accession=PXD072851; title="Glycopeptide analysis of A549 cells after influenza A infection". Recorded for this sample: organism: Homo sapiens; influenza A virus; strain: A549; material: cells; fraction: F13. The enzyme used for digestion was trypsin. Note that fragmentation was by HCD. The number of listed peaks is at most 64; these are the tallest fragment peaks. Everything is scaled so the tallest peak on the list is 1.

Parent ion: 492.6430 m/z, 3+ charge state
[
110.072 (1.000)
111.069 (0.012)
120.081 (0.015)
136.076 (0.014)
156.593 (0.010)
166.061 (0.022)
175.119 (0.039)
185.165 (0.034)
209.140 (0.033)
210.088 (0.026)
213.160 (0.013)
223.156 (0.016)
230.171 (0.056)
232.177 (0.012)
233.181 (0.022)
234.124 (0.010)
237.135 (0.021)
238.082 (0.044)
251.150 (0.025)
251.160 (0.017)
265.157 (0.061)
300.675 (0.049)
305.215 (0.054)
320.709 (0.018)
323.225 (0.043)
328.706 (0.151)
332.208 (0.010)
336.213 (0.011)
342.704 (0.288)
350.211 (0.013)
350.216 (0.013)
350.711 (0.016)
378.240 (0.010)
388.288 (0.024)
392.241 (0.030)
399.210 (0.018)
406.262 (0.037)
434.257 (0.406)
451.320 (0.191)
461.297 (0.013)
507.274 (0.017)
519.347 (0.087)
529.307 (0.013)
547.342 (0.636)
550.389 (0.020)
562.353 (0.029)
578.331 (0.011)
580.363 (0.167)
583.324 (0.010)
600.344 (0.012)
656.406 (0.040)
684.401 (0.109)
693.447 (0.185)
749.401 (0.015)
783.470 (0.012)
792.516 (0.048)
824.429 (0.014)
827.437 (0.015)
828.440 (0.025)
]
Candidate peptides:
* [TMTpro]-LEHVLEK[TMTpro] (98%)
Mass error: +4.5 ppm; Share of listed intensity explained: 69%; Backbone bonds with an ion: 5 of 6; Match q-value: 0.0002; Organism: Homo sapiens
Peak labels: 110.072: Imm-H | 185.165: internal VL-CO | 209.140: internal HV-CO | 213.160: internal VL | 237.135: internal HV | 305.215: intact tag | 342.704: b3++ | 350.216: internal HVL | 392.241: b4++ | 451.320: y1 | 519.347: a2 | 547.342: b2 | 562.353: y2-H2O | 580.363: y2 | 656.406: a3 | 684.401: b3 | 693.447: y3 | 783.470: b4 | 792.516: y4